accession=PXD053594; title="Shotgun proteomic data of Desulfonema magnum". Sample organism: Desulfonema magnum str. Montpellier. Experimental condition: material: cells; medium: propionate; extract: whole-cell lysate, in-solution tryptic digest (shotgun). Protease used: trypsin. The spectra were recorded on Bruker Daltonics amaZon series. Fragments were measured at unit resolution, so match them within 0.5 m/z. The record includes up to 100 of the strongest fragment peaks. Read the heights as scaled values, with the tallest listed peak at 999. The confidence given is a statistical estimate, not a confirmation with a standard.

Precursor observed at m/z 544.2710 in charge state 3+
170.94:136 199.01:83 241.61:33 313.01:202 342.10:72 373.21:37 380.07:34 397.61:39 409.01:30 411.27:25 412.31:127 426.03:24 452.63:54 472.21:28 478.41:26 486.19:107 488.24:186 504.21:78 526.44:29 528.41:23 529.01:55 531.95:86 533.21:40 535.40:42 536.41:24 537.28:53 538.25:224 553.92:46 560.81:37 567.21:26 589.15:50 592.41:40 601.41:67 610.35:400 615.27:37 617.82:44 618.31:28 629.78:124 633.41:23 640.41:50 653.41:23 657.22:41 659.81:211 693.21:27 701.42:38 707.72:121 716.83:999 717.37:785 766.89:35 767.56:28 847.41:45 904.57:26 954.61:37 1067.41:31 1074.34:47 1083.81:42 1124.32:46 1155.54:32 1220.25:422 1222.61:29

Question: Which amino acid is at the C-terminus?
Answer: It is arginine (R).

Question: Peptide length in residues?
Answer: The peptide is 14 residues long.

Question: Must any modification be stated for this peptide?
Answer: No reportable modification.

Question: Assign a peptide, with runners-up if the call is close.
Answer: VVNVIMESDDRPTR 0.99

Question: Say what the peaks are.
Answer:
ion	m/z
y12^2	716.83
y10^2	610.35
precursor-H2O^3	538.25
y11^2	659.81
b3	313.01
y8^2	488.24
a2	170.94
b4	412.31
b11^2	629.78
y12-H2O^2	707.72
b2	199.01
y9^2	553.92
y3	373.21
y6^2	380.07

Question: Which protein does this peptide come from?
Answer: Large ribosomal subunit protein uL6 (rplF, A0A975BHI4), residues 49 to 62.

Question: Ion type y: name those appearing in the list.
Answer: y3, y6, y8, y9, y10, y11 and y12.

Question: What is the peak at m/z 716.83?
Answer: m/z 716.83 is y12^2: the last 12 residues (NVIMESDDRPTR), charge 2+.

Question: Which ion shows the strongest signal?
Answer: Ion y12^2 is the peak at m/z 716.83: the last 12 residues (NVIMESDDRPTR), charge 2+.